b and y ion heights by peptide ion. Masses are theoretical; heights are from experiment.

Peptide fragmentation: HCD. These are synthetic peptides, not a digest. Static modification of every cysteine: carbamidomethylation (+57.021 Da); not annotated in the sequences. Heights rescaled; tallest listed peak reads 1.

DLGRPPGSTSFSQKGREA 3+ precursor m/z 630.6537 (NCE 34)
775.406, 1.00 "y7" / 432.220, 0.82 "y4" / 560.315, 0.70 "y5" / 831.421, 0.58 "y16(2+)" /
442.241, 0.40 "b4" / 688.374, 0.40 "y6" / 968.480, 0.36 "b10" / 724.860, 0.35 "y14(2+)" /
388.206, 0.32 "y7(2+)" / 922.474, 0.31 "y8" / 229.118, 0.25 "b2" / 780.400, 0.23 "b8" /
461.741, 0.21 "y8(2+)" / 881.448, 0.20 "b9" / 1009.506, 0.17 "y9" / 505.257, 0.15 "y9(2+)" /
758.381, 0.15 "b15(2+)" / 693.368, 0.14 "b7" / 676.334, 0.13 "y13(2+)" / 280.661, 0.08 "y5(2+)" /
1115.548, 0.07 "b11" / 390.704, 0.06 "b8(2+)" / 555.781, 0.06 "y10(2+)" / 599.297, 0.06 "y11(2+)" /
375.199, 0.05 "y3" / 441.227, 0.05 "b9(2+)" / 558.278, 0.05 "b11(2+)" / 344.690, 0.04 "y6(2+)" /
484.743, 0.04 "b10(2+)" / 1110.554, 0.04 "y10" / 1202.580, 0.04 "b12" / 1330.639, 0.04 "b13" /
539.294, 0.03 "b5" / 270.150, 0.02 "b5(2+)" / 836.432, 0.02 "b16(2+)"

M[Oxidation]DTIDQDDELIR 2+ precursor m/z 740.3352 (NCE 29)
1003.469, 1.00 "y8" / 263.070, 0.52 "b2" / 1116.553, 0.39 "y9" / 888.442, 0.33 "y7" /
364.117, 0.24 "b3" / 1217.601, 0.23 "y10" / 760.384, 0.20 "y6" / 645.357, 0.14 "y5" /
175.119, 0.12 "y1" / 530.330, 0.11 "y4" / 1332.628, 0.08 "y11" / 401.287, 0.07 "y3" /
288.203, 0.05 "y2" / 477.201, 0.03 "b4" / 592.228, 0.03 "b5"

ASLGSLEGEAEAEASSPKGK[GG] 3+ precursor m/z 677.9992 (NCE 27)
717.389, 1.00 "y6" / 543.325, 0.95 "y4" / 880.919, 0.94 "y17(2+)" / 788.426, 0.82 "y7" /
630.357, 0.53 "y5" / 752.350, 0.43 "y14(2+)" / 852.408, 0.40 "y16(2+)" / 917.469, 0.35 "y8" /
687.828, 0.32 "y13(2+)" / 1044.484, 0.32 "b11" / 937.461, 0.30 "y18(2+)" / 988.506, 0.30 "y9" /
808.892, 0.29 "y15(2+)" / 159.076, 0.18 "b2" / 658.341, 0.18 "b7" / 844.405, 0.17 "b9" /
659.318, 0.14 "y12(2+)" / 1115.521, 0.14 "b12" / 329.182, 0.13 "b4" / 915.442, 0.13 "b10" /
1244.564, 0.12 "b13" / 1117.548, 0.11 "y10" / 318.177, 0.10 "y2" / 272.160, 0.09 "b3" /
416.214, 0.08 "b5" / 529.298, 0.08 "b6" / 1188.585, 0.08 "y11" / 131.081, 0.07 "y1(2+)" /
886.421, 0.07 "b19(2+)" / 315.682, 0.06 "y5(2+)" / 594.796, 0.06 "y11(2+)" / 394.717, 0.05 "y7(2+)" /
446.272, 0.05 "y3" / 459.238, 0.05 "y8(2+)" / 494.757, 0.05 "y9(2+)" / 559.278, 0.05 "y10(2+)" /
980.977, 0.05 "y19(2+)" / 1374.650, 0.05 "y13" / 261.156, 0.04 "y1" / 359.198, 0.04 "y6(2+)" /
715.362, 0.03 "b8" / 1317.628, 0.03 "y12"

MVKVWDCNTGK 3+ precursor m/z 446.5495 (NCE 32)
880.362, 1.00 "y7" / 979.430, 0.85 "y8" / 579.255, 0.62 "y5" / 694.282, 0.57 "y6" /
554.266, 0.51 "y9(2+)" / 204.134, 0.29 "y2" / 305.182, 0.29 "y3" / 419.225, 0.26 "y4" /
147.113, 0.21 "y1" / 603.800, 0.20 "y10(2+)" / 231.116, 0.13 "b2" / 458.280, 0.12 "b4" /
359.211, 0.04 "b3" / 290.131, 0.03 "y5(2+)" / 759.386, 0.03 "b6" / 440.685, 0.02 "y7(2+)" /
644.359, 0.02 "b5" / 1107.525, 0.02 "y9" / 919.416, 0.01 "b7"